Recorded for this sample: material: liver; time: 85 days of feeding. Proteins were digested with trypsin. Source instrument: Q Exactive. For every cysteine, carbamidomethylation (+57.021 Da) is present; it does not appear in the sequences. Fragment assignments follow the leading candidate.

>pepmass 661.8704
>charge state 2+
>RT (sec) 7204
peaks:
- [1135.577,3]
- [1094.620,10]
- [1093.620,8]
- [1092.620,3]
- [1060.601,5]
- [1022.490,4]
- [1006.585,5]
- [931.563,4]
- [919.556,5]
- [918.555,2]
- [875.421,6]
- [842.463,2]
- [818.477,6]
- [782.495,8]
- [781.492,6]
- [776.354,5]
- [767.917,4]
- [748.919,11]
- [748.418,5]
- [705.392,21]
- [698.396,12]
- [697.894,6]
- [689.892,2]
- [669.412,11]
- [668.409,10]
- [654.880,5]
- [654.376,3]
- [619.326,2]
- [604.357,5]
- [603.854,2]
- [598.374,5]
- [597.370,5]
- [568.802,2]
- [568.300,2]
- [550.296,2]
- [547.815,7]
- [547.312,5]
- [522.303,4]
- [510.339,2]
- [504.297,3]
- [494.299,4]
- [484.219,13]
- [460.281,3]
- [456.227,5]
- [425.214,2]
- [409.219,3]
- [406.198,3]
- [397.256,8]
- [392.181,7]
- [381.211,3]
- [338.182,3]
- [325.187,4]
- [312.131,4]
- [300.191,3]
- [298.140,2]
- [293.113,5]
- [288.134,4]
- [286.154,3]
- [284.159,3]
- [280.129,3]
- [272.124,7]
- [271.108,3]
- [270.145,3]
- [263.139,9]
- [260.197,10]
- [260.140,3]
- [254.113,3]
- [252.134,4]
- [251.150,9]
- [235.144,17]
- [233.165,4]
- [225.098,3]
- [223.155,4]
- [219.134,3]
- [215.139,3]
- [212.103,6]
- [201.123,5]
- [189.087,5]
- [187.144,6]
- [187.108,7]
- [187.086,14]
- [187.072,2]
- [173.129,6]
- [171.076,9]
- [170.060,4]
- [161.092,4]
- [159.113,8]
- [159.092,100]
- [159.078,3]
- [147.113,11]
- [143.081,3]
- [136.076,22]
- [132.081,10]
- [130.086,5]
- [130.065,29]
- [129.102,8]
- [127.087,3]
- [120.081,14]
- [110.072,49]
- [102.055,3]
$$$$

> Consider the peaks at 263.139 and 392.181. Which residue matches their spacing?
The residue mass of glutamate (E) is 129.043, which matches the gap of 129.042.

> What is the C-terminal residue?
Residue: lysine (K).

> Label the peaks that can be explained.
- Imm-E, 102.055
- Imm-F, 120.081
- y1-H2O, 129.102
- y1-NH3, 130.086
- Imm-Y, 136.076
- y1, 147.113
- a2, 235.144
- b2, 263.139
- y3, 381.211
- b3, 392.181
- y4, 494.299
- y6, 705.392
- y7, 818.477
- y8, 931.563
- y9, 1060.601

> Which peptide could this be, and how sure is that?
VYELLPNISFK
Confidence: almost certain